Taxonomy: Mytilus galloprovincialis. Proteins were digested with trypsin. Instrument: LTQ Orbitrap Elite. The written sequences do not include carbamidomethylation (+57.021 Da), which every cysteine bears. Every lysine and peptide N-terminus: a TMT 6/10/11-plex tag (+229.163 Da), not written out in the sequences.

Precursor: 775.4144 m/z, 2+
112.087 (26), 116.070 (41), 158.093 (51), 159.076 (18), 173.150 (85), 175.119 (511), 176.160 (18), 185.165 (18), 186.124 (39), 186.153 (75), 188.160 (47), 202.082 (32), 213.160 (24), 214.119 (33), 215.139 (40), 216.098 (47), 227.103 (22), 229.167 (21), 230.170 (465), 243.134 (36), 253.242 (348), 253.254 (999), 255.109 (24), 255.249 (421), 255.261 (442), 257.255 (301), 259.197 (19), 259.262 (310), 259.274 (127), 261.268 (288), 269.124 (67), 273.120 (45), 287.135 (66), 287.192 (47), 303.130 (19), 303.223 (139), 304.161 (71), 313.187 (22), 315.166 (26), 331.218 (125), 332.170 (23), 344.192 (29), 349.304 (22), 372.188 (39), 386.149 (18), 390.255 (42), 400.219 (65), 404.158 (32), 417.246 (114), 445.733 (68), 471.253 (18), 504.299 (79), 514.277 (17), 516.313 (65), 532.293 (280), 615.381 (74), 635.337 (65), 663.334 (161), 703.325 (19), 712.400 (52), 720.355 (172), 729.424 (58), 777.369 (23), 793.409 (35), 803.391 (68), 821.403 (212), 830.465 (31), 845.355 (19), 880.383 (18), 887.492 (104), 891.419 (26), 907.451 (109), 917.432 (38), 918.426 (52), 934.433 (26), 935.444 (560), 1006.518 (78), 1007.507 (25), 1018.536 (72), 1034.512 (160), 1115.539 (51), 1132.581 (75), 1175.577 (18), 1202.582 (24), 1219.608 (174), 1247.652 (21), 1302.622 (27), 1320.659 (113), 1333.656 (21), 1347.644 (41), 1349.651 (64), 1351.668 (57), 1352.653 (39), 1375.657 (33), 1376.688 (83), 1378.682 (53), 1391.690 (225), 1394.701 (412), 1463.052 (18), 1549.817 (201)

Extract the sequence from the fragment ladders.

The neutral mass calculated from the precursor m/z 775.4144 and charge 2+ is 1548.814 Da.

y series, read from the C-terminus, beginning at water plus a proton (19.018):
y1 175.119: +156.101 = R
y2 304.161: +129.042 = E
y3 417.246: +113.085 = L/I
y4 516.313: +99.067 = V
y5 615.381: +99.068 = V
y6 729.424: +114.043 = N
y7 830.465: +101.041 = T
y8 887.492: +57.027 = G
y9 1018.536: +131.044 = M
y10 1132.581: +114.045 = N
y11 1219.608: +87.027 = S
Going from the last y ion to the whole peptide (MH+): 330.21 = T with the terminal +229.16

We read the b series from the N-terminus, starting from a proton (1.007):
b1 331.218: +330.211 = T with the terminal +229.16
b3 532.293: +201.075 = a gap that may be N + S (this step gives no order)
b4 663.334: +131.041 = M
b5 720.355: +57.021 = G
b6 821.403: +101.048 = T
b7 935.444: +114.041 = N
b8 1034.512: +99.068 = V

Result: TSNMGTNVVLER, 1548.813 Da (calculated). Caveat: nothing in these steps tells L from I.

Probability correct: 99%
Explained peaks:
y1	175.119
y2	304.161
y3	417.246
y4	516.313
y5	615.381
y6	729.424
y7	830.465
y8	887.492
y9	1018.536
y10	1132.581
y11	1219.608
b1	331.218
b3	532.293
b4	663.334
b5	720.355
b6	821.403
b7	935.444
b8	1034.512
y1-NH3	158.093
y2-NH3	287.135
y3-NH3	400.219
y6-NH3	712.400
y11-NH3	1202.582
b3-H2O	514.277
b5-NH3	703.325
b6-H2O	803.391
b7-H2O	917.432
b7-NH3	918.426
a1	303.223
a2	390.255
a3	504.299
a4	635.337
a6	793.409
a7	907.451
a8	1006.518
parent	1549.817
int GTN-H2O	255.109
int GTN	273.120
int NVV	313.187
int TNV	315.166
int GTNV	372.188
int NMGT	404.158
imm R-NH3	112.087
whole tag	230.170